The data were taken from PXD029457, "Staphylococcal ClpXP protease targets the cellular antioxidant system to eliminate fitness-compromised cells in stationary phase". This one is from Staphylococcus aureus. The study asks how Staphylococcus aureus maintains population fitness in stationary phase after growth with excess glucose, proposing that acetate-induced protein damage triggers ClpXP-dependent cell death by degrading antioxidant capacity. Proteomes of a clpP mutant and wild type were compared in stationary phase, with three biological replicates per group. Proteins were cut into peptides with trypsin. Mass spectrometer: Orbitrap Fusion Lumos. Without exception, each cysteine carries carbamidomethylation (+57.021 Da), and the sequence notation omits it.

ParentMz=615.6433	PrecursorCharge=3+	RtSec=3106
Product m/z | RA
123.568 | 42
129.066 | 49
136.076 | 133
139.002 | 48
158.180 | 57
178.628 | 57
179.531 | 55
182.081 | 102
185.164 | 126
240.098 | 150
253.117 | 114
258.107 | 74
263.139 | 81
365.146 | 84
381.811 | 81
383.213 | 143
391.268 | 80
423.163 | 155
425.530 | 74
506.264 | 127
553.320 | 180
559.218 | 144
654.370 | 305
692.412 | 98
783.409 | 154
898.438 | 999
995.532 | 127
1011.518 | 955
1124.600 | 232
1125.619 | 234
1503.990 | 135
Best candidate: EQNSYVIIDETGIHAR
P(correct): 0.99
Mods: none | Calculated monoisotopic mass: 1843.9064 Da | Cleavages seen: 8 of 15 | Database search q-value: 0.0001 | Neutral mass: 1843.908 Da | Order taken from the database: E1-Q2, N3-V6, G12-I13, H14-R16
Labelled peaks: 136.076: immonium Y | 240.098: b2-H2O | 258.107: b2 | 263.139: internal YV | 365.146: internal NSY | 383.213: y3 | 506.264: y9++ | 553.320: y5 | 654.370: y6 | 783.409: y7 | 898.438: y8 | 1011.518: y9 | 1124.600: y10